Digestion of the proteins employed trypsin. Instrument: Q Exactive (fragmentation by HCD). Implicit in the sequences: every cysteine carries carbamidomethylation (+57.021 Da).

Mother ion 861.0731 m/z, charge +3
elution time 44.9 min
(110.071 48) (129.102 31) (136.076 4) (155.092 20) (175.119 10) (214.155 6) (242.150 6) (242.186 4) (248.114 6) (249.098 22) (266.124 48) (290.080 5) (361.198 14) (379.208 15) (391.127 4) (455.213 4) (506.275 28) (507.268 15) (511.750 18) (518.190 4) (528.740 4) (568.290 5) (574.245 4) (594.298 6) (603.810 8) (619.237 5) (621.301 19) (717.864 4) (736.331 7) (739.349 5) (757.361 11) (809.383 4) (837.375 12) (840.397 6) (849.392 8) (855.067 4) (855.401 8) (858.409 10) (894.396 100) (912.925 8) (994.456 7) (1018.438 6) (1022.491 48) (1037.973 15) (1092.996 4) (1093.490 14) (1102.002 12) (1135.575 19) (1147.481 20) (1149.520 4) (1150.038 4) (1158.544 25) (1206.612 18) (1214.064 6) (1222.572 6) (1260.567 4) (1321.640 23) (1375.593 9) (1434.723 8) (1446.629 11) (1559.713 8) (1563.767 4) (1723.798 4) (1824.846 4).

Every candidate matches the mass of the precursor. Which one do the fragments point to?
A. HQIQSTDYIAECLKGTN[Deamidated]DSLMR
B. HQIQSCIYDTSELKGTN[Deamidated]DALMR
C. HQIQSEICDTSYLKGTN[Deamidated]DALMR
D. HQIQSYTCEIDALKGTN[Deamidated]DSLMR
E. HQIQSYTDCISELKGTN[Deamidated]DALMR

It's D: HQIQSYTCEIDALKGTN[Deamidated]DSLMR. Series b and y, matched ions: 21 for A, 10 for B, 10 for C, 37 for D and 15 for E.

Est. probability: 99%
Peak annotations:
175.119 → y1+
506.275 → y4+
621.301 → y5+
736.331 → y6+
837.375 → y7+
894.396 → y8+
1022.491 → y9+
511.750 → y9++
1135.575 → y10+
568.290 → y10++
1206.612 → y11+
603.810 → y11++
1321.640 → y12+
1434.723 → y13+
717.864 → y13++
1563.767 → y14+
1723.798 → y15+
1824.846 → y16+
912.925 → y16++
994.456 → y17++
1037.973 → y18++
1102.002 → y19++
1158.544 → y20++
1222.572 → y21++
266.124 → b2+
379.208 → b3+
507.268 → b4+
594.298 → b5+
757.361 → b6+
858.409 → b7+
1018.438 → b8+
1147.481 → b9+
574.245 → b9++
1260.567 → b10+
1375.593 → b11+
1446.629 → b12+
1559.713 → b13+
1092.996 → y19-H2O++
1093.490 → y19-NH3++
1150.038 → y20-NH3++
1214.064 → y21-NH3++
248.114 → b2-H2O+
249.098 → b2-NH3+
361.198 → b3-H2O+
739.349 → b6-H2O+
840.397 → b7-H2O+
855.067 → p-H2O+++
855.401 → p-NH3+++
214.155 → internal-QI-CO
242.150 → internal-QI
242.186 → internal-LK
290.080 → internal-CE
391.127 → internal-TCE
518.190 → internal-CEID
110.071 → imm H
136.076 → imm Y